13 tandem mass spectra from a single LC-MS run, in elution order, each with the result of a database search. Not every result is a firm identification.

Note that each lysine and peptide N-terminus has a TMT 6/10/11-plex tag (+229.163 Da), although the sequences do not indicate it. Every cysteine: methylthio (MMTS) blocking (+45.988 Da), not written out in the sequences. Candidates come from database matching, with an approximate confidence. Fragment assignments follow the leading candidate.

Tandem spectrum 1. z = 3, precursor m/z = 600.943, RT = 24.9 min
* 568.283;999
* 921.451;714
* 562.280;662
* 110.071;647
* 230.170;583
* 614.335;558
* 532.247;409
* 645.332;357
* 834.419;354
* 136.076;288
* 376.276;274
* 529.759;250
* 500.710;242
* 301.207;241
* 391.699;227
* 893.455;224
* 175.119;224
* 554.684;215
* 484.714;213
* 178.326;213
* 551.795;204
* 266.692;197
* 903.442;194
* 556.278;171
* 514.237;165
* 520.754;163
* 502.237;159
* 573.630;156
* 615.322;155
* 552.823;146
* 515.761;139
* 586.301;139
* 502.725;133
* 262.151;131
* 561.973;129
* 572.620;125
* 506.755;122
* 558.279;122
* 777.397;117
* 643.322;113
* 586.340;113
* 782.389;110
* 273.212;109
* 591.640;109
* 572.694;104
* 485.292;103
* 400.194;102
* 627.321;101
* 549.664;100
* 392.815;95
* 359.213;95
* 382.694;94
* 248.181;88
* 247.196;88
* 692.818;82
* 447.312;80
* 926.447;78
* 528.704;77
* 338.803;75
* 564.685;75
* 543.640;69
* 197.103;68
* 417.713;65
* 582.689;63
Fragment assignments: {"y1 +R": 175.119, "y2 +S": 262.151, "b1 +A": 301.207, "b3 +PS": 485.292, "b4 +E": 614.335, "b5 +Y": 777.397, "b6 +G": 834.419, "b7 +S": 921.451, "b8^2+ +H": 529.759, "b9^2+ +L": 586.301, "b10^2+ +N": 643.322, "y5-H3PO4": 532.247, "y6-H3PO4": 645.332, "y7-H3PO4": 782.389, "y7-H3PO4^2+": 391.699, "y9-H3PO4": 926.447, "b7-H2O": 903.442, "b8-H2O^2+": 520.754, "a1": 273.212, "a4": 586.340, "a7": 893.455, "p-H3PO4^3+": 568.283, "Imm-H": 110.071, "Imm-Y": 136.076, "intact tag": 230.170}
Peptide candidates:
1. APSEYGSHLNSS(ph)SR (prob. 65%)
2. APSEYGSHLNS(ph)SSR (prob. 25%)
These differ only in where the modification sits.

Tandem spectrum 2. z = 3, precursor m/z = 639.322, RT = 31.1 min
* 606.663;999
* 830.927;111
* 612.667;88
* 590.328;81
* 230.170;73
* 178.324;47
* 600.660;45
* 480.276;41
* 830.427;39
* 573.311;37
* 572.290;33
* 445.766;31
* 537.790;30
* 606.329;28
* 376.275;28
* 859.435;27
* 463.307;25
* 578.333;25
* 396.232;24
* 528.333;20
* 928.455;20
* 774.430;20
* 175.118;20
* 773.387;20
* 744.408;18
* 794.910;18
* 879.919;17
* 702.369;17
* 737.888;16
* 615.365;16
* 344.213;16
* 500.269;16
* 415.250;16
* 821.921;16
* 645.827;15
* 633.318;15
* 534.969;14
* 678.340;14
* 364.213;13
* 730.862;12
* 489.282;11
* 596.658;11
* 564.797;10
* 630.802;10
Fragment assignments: {"y1 +K": 376.275, "y2 +S": 463.307, "y3 +D": 578.333, "y5^2+ +GR": 396.232, "y6^2+ +V": 445.766, "b1 +N": 344.213, "b2 +A": 415.250, "b3 +L": 528.333, "b4 +S": 615.365, "b5 +E": 744.408, "b6 +D": 859.435, "y5-NH3": 774.430, "y7-H3PO4^2+": 480.276, "y8-H3PO4^2+": 537.790, "y10-H3PO4^2+": 645.827, "y11-H3PO4^2+": 702.369, "y12-H3PO4^2+": 737.888, "b7-H3PO4": 928.455, "b11-H3PO4^2+": 678.340, "p-H3PO4^3+": 606.663, "p-H2O^3+": 633.318, "intact tag": 230.170}
Peptide candidates:
1. NALSEDS(ph)VGRDSK (prob. 99%)
Chemical formula: C70[13C]8H133N20[15N]2O31P; Calculated mass: 1914.9454 Da; Share of listed intensity explained: 68%

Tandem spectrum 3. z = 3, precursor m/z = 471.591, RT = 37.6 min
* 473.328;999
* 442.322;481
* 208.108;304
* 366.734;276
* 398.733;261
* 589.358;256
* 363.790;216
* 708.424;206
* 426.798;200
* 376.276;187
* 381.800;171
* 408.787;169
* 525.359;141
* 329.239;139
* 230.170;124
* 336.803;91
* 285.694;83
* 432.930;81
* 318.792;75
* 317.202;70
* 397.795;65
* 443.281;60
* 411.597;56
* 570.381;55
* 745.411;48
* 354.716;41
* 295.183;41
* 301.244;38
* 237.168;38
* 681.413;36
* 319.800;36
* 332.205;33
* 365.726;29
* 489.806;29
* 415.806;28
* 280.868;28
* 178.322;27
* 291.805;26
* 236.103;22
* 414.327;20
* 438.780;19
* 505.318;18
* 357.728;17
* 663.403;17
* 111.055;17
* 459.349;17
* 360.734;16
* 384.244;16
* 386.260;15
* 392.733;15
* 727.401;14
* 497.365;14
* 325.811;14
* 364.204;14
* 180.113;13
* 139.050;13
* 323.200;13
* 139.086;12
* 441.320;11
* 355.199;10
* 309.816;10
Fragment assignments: {"y1 +K": 376.276, "y2 +P": 473.328, "y2^2+": 237.168, "y3 +P": 570.381, "y3^2+": 285.694, "b1 +V": 329.239, "b2 +L": 442.322, "b3 +M(ox)": 589.358, "b3-CH4SO": 525.359, "b5-H3PO4": 745.411, "a1": 301.244, "a2": 414.327, "intact tag": 230.170}
Peptide candidates:
1. VLM(ox)SS(ph)PPK (prob. 85%)
2. VLM(ox)S(ph)SPPK (prob. 15%)
These differ only in where the modification sits.
Chemical formula: C54[13C]8H108N11[15N]2O19PS; Calculated mass: 1411.7552 Da; Share of listed intensity explained: 47%

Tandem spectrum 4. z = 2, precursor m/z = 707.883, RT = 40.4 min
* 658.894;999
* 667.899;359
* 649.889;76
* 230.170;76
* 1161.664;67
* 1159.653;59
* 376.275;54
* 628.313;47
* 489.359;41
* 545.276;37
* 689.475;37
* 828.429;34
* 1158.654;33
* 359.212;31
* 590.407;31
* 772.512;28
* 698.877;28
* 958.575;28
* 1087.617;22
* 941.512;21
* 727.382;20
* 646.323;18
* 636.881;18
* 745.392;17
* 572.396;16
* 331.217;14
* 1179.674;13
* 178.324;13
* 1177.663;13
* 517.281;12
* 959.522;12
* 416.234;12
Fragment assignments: {"y1 +K": 376.275, "y2 +L": 489.359, "y3 +T": 590.407, "y4 +V": 689.475, "b1 +E": 359.212, "b2 +G": 416.234, "b3 +E": 545.276, "y3-H2O": 572.396, "y5-H3PO4": 772.512, "y7-H3PO4": 958.575, "b4-H3PO4": 628.313, "b5-H3PO4": 727.382, "b6-H3PO4": 828.429, "b7-H3PO4": 941.512, "a1": 331.217, "a3": 517.281, "p-H3PO4^2+": 658.894, "p-H2O^2+": 698.877, "intact tag": 230.170}
Peptide candidates:
1. EGET(ph)VTLK (prob. 55%)
2. EGETVT(ph)LK (prob. 40%)
These differ only in where the modification sits.

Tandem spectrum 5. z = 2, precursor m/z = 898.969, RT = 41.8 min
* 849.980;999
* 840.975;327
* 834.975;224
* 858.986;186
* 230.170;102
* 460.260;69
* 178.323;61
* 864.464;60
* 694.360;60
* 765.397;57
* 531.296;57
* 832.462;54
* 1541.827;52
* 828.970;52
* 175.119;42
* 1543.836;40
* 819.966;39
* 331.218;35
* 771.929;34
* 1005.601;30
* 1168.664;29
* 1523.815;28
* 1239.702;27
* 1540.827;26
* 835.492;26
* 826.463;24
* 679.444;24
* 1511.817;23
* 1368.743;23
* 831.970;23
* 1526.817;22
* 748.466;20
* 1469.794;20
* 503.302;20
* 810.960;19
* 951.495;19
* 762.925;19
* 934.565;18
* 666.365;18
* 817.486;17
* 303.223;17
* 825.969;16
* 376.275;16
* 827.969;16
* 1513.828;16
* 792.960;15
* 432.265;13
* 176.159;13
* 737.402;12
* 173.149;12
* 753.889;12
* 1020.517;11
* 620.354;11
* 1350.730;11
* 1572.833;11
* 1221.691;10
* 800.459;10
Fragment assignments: {"y1 +R": 175.119, "y3 +FK": 679.444, "b1 +T": 331.218, "b2 +E": 460.260, "b3 +A": 531.296, "b4 +Y": 694.360, "b5 +A": 765.397, "b6 +V": 864.464, "b7 +S": 951.495, "y4-H3PO4": 748.466, "y5-H3PO4": 835.492, "y6-H3PO4": 934.565, "y7-H3PO4": 1005.601, "y8-H3PO4": 1168.664, "y9-H3PO4": 1239.702, "y9-H3PO4^2+": 620.354, "y10-H3PO4": 1368.743, "b8-H3PO4": 1020.517, "b10-H3PO4^2+": 762.925, "a1": 303.223, "a2": 432.265, "a3": 503.302, "a4": 666.365, "a5": 737.402, "p-H3PO4^2+": 849.980, "intact tag": 230.170}
Peptide candidates:
1. TEAYAVSS(ph)FKR (prob. 98%)
Chemical formula: C72[13C]8H128N17[15N]2O25P; Calculated mass: 1795.9275 Da; Share of listed intensity explained: 56%

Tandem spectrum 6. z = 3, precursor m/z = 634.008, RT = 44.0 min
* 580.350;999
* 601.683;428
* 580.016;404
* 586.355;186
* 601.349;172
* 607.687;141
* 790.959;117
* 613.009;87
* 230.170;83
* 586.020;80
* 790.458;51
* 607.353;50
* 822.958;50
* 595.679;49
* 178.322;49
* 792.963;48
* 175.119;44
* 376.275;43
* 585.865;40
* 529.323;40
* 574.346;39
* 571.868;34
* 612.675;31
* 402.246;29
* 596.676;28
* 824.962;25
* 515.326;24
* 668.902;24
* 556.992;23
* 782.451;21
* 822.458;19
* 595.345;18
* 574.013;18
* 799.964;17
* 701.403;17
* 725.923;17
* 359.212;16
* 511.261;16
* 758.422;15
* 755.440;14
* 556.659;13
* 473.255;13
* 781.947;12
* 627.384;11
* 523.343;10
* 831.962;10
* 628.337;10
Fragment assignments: {"y1 +R": 175.119, "y3 +NL": 402.246, "b1 +E": 359.212, "b2 +N": 473.255, "b5^2+ +LNK": 529.323, "b6^2+ +L": 585.865, "p-H3PO4^3+": 601.349, "p-CH4SO^3+": 612.675, "p-NH3^3+": 628.337, "intact tag": 230.170}
Peptide candidates:
1. ENLNKLM(ox)T(ph)NLR (prob. 90%)
Chemical formula: C72[13C]8H141N20[15N]2O26PS; Calculated mass: 1899.0055 Da; Share of listed intensity explained: 13%

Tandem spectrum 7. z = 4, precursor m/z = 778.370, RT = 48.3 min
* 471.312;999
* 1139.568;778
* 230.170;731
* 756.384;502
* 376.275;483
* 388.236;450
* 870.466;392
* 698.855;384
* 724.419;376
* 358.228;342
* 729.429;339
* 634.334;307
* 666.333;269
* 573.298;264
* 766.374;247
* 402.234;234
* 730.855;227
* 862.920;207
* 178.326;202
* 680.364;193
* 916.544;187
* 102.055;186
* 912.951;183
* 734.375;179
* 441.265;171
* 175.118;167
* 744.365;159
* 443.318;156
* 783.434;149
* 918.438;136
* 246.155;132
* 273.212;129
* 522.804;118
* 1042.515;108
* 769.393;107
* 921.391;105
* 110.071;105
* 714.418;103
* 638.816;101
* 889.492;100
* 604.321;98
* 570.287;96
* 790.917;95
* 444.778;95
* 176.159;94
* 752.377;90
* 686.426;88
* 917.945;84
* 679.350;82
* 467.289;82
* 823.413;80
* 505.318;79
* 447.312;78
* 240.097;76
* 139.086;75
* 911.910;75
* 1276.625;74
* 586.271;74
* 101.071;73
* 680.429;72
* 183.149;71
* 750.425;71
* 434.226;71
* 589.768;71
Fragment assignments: {"y1 +R": 175.118, "y2 +A": 246.155, "y5 +PTE": 573.298, "y7 +PL": 783.434, "y8 +S": 870.466, "y10 +GD": 1042.515, "y11 +P": 1139.568, "y11^2+": 570.287, "y12 +H": 1276.625, "y12^2+": 638.816, "y14^2+ +PN": 744.365, "y17^2+ +PAS(ph)": 911.910, "b1 +Q": 358.228, "b2 +I": 471.312, "y17-H3PO4^2+": 862.920, "b5-H3PO4": 724.419, "a2": 443.318, "Imm-Q": 101.071, "Imm-E": 102.055, "Imm-H": 110.071, "intact tag": 230.170}
Peptide candidates:
1. QIPSS(ph)PLQQPAS(ph)PNHPGDSPLPTEAR (prob. 80%)
2. QIPS(ph)SPLQQPAS(ph)PNHPGDSPLPTEAR (prob. 15%)
These differ only in where the modification sits.

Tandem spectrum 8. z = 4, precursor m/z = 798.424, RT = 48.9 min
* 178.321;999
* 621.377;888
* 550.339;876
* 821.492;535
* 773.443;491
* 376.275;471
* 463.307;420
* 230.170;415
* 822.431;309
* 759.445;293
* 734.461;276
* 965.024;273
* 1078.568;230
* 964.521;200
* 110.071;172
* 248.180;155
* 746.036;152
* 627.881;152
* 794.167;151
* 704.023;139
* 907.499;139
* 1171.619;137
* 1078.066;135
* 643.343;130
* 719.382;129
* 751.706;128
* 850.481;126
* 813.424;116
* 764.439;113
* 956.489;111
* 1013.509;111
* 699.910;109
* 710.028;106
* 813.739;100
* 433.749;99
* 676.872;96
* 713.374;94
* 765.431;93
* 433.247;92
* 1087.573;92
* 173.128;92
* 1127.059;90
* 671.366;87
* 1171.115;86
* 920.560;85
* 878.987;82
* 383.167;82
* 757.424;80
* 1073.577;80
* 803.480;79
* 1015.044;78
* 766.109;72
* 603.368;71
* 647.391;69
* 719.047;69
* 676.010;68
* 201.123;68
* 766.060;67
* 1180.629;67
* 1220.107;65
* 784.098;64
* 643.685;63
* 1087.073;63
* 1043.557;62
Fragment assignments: {"y1 +K": 376.275, "y2 +S": 463.307, "y3 +S": 550.339, "y4 +A": 621.377, "y5 +L": 734.461, "y6 +S": 821.492, "y7 +V": 920.560, "b7^2+": 676.872, "b10^2+ +GSF": 822.431, "b14^2+": 956.489, "b15^2+ +N": 1013.509, "b15^3+": 676.010, "y4-H2O": 603.368, "y6-H2O": 803.480, "b7-H3PO4^2+": 627.881, "b9-H3PO4^2+": 699.910, "b10-H3PO4^2+": 773.443, "b10-H2O^2+": 813.424, "b12-H3PO4^2+": 850.481, "b13-H3PO4^2+": 878.987, "b14-H3PO4^2+": 907.499, "b15-H3PO4^2+": 964.521, "b16-H3PO4^2+": 1015.044, "b17-H3PO4^2+": 1043.557, "b18-H3PO4^2+": 1087.073, "b18-H2O^2+": 1127.059, "b20-H2O^2+": 1220.107, "p-NH3^4+": 794.167, "int(SL-CO)": 173.128, "int(SL)": 201.123, "int(PGGGN)": 383.167, "intact tag": 230.170, "b15-H3PO4^2+ 13C": 965.024, "b18-H3PO4^2+ 13C": 1087.573}
Peptide candidates:
1. KVS(ph)RVEDGSFPGGGNTGSVSLASSK (prob. 98%)
Chemical formula: C125[13C]12H228N34[15N]3O47P; Calculated mass: 3189.6640 Da; Share of listed intensity explained: 63%

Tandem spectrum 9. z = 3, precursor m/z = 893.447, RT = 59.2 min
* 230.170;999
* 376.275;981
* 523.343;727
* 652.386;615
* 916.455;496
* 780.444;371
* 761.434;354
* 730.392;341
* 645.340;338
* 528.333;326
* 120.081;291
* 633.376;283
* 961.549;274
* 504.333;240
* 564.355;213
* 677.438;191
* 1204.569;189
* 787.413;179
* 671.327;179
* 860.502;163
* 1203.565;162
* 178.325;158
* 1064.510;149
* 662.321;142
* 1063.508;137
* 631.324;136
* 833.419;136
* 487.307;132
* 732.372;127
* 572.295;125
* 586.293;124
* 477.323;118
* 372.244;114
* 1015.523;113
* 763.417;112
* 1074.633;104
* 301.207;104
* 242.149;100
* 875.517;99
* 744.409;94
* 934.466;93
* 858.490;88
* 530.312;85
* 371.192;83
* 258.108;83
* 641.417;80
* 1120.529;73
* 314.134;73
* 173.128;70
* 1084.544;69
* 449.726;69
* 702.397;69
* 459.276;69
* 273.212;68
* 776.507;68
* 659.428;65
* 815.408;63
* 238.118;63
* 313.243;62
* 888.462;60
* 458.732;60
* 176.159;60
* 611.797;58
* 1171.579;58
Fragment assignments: {"y1 +K": 376.275, "y2 +Q": 504.333, "y3 +E": 633.376, "y4 +Q": 761.434, "y5 +V": 860.502, "y6 +T": 961.549, "y7 +L": 1074.633, "b1 +A": 301.207, "b4 +ENS": 631.324, "b5 +V": 730.392, "b6 +G": 787.413, "b7 +E": 916.455, "b8 +V": 1015.523, "y2-NH3": 487.307, "y4-NH3": 744.409, "b9-H3PO4": 1084.544, "b10-H3PO4": 1171.579, "a1": 273.212, "a5": 702.397, "a7": 888.462, "Imm-F": 120.081, "intact tag": 230.170}
Peptide candidates:
1. AENSVGEVS(ph)SSTFLTVQEQK (prob. 70%)
2. AENSVGEVSS(ph)STFLTVQEQK (prob. 20%)
These differ only in where the modification sits.

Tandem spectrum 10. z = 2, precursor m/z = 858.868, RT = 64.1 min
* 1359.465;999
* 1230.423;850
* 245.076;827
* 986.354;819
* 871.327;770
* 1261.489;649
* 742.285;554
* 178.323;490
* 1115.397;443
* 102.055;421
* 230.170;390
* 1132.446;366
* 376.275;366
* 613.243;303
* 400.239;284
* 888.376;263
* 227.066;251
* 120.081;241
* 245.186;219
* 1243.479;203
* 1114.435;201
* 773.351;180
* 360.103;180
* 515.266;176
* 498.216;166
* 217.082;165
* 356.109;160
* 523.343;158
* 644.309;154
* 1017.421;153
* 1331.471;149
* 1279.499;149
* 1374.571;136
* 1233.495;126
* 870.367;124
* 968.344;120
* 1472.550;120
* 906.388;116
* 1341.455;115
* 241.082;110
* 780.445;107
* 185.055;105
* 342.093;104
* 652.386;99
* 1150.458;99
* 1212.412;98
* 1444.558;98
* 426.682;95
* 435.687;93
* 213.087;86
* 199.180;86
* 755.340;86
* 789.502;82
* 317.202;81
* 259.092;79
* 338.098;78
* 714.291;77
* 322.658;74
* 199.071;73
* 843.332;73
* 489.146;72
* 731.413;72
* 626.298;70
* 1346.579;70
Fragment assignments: {"y2 +IL": 245.186, "b1 +S": 317.202, "b2 +T(ph)": 498.216, "b3 +D": 613.243, "b4 +E": 742.285, "b5 +E": 871.327, "b6 +D": 986.354, "b7 +E": 1115.397, "b8 +D": 1230.423, "b9 +E": 1359.465, "b10 +L": 1472.550, "b2-H3PO4": 400.239, "b3-H3PO4": 515.266, "b4-H3PO4": 644.309, "b5-H3PO4": 773.351, "b6-H3PO4": 888.376, "b6-H2O": 968.344, "b7-H3PO4": 1017.421, "b8-H3PO4": 1132.446, "b8-H2O": 1212.412, "b9-H3PO4": 1261.489, "b9-H2O": 1341.455, "b10-H3PO4": 1374.571, "a4": 714.291, "a5": 843.332, "a9": 1331.471, "a10": 1444.558, "int(DE-CO)": 217.082, "int(DE-H2O)": 227.066, "int(EE-H2O)": 241.082, "int(DE)": 245.076, "int(EE)": 259.092, "int(DED-H2O)": 342.093, "int(DED)": 360.103, "int(DEED)": 489.146, "Imm-E": 102.055, "intact tag": 230.170}
Peptide candidates:
1. ST(ph)DEEDEDELIL (prob. 95%)
Chemical formula: C65[13C]4H111N13[15N]O34P; Calculated mass: 1715.7229 Da; Share of listed intensity explained: 75%

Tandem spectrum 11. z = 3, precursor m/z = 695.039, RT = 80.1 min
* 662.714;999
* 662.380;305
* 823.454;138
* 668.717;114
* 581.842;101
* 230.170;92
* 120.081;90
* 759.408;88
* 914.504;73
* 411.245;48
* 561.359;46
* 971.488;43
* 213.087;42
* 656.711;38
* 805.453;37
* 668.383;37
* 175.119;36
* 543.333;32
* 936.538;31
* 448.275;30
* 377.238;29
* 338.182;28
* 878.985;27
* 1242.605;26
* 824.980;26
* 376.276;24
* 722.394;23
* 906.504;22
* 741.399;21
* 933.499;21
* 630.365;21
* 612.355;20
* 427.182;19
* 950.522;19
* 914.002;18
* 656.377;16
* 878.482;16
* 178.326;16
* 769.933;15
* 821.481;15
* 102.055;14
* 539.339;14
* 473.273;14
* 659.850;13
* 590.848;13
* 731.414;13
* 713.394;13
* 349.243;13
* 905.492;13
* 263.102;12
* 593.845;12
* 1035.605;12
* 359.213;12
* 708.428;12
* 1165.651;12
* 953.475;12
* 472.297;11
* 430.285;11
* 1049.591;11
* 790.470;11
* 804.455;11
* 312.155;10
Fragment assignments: {"y1 +R": 175.119, "y2 +Y": 338.182, "b1 +F": 377.238, "b2 +A": 448.275, "b3 +L": 561.359, "b4 +F": 708.428, "b5 +D": 823.454, "b6 +L": 936.538, "b7 +V": 1035.605, "y5-H3PO4": 821.481, "y5-H3PO4^2+": 411.245, "y6-H3PO4": 950.522, "y7-H3PO4": 1049.591, "y8-H3PO4^2+": 581.842, "a1": 349.243, "p-H3PO4^3+": 662.380, "Imm-E": 102.055, "Imm-F": 120.081, "intact tag": 230.170}
Peptide candidates:
1. FALFDLVEGKS(ph)YR (prob. 99%)
Chemical formula: C89[13C]8H150N19[15N]2O27P; Calculated mass: 2082.0957 Da; Share of listed intensity explained: 34%

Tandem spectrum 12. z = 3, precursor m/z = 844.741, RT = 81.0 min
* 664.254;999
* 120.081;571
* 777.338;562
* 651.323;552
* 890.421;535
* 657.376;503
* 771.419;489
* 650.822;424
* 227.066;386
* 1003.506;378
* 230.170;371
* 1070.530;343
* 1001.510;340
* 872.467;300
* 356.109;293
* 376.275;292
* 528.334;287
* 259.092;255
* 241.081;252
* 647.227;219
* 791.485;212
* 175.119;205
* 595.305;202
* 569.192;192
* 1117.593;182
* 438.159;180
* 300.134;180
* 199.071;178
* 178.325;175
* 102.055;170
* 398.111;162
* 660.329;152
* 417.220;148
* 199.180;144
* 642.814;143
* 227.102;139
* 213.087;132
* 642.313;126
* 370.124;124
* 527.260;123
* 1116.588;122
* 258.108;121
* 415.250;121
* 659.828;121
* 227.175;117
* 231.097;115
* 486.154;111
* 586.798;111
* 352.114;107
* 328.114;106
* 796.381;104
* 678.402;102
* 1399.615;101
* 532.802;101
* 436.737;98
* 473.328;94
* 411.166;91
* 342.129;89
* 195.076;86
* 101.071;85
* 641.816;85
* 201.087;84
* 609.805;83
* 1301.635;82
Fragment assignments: {"y1 +R": 175.119, "y3 +CN": 438.159, "y5 +PE": 664.254, "y6 +I": 777.338, "y7 +I": 890.421, "y8 +L": 1003.506, "y9 +L": 1116.588, "b2 +AN": 415.250, "b3 +I": 528.334, "b4 +E": 657.376, "b5 +N": 771.419, "b6 +T": 872.467, "b7 +E": 1001.510, "y5-NH3": 647.227, "b8-H3PO4": 1070.530, "int(LL-CO)": 199.180, "int(TE-H2O)": 213.087, "int(PE)": 227.102, "int(LL)": 227.175, "int(TE)": 231.097, "Imm-E": 102.055, "Imm-F": 120.081, "intact tag": 230.170}
Peptide candidates:
1. ANIENTES(ph)FTLLIIPECNR (prob. 75%)
2. ANIENTESFT(ph)LLIIPECNR (prob. 20%)
These differ only in where the modification sits.

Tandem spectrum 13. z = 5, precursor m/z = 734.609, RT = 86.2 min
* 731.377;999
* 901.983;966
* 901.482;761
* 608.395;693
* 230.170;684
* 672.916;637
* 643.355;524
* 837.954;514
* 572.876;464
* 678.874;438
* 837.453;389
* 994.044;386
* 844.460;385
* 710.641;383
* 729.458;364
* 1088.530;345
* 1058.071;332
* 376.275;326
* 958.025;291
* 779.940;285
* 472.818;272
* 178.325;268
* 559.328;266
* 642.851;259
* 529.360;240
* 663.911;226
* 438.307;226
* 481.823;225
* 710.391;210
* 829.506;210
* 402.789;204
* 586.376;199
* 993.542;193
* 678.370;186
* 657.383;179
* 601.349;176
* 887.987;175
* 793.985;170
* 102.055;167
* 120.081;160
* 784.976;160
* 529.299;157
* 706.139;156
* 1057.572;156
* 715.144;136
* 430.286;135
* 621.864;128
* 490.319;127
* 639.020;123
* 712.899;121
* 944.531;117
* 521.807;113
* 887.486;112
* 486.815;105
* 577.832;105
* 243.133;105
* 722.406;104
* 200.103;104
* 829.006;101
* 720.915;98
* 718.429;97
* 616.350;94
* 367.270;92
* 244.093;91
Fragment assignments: {"y1 +K": 376.275, "y2^2+ +K": 367.270, "y3^2+ +A": 402.789, "y4^2+ +A": 438.307, "y5^2+ +S(ph)": 521.807, "y7^2+ +SL": 621.864, "y8^2+ +A": 657.383, "b2 +SL": 430.286, "b3 +E": 559.328, "b4 +G": 616.350, "b5 +D": 731.377, "b6 +L": 844.460, "b8 +ED": 1088.530, "b10^2+ +LK": 779.940, "b11^2+ +D": 837.453, "b12^2+ +Q": 901.482, "b13^2+ +I": 958.025, "b14^2+ +A": 993.542, "b15^2+ +Q": 1057.572, "y5-H3PO4^2+": 472.818, "y6-H3PO4^2+": 529.360, "y7-H3PO4^2+": 572.876, "y8-H3PO4^2+": 608.395, "y9-H3PO4^2+": 672.916, "y9-H2O^2+": 712.899, "y10-H3PO4^2+": 729.458, "y12-H3PO4^2+": 829.006, "int(AQ)": 200.103, "int(LE)": 243.133, "int(DQ)": 244.093, "int(DLK)": 586.376, "int(KDQ)": 601.349, "Imm-E": 102.055, "intact tag": 230.170, "b11^2+ 13C": 837.954, "b12^2+ 13C": 901.983, "b14^2+ 13C": 994.044, "b15^2+ 13C": 1058.071}
Peptide candidates:
1. SLEGDLEDLKDQIAQLEASLS(ph)AAKK (prob. 95%)
2. SLEGDLEDLKDQIAQLEAS(ph)LSAAKK (prob. 5%)
These differ only in where the modification sits.
Chemical formula: C146[13C]16H275N34[15N]4O54P; Calculated mass: 3668.0097 Da; Share of listed intensity explained: 71%

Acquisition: Material from Mus musculus was analysed. Conditions of this sample: strain: C57BL/6J; material: quadriceps muscle; extract: TiO2 phosphopeptide enrichment (acetyl-lysine flow-through); sex: female; mixed groups: young, aged, aged + Corylin, pooled reference. Enzymatic digestion was performed using trypsin. Instrument used: Orbitrap Fusion Lumos.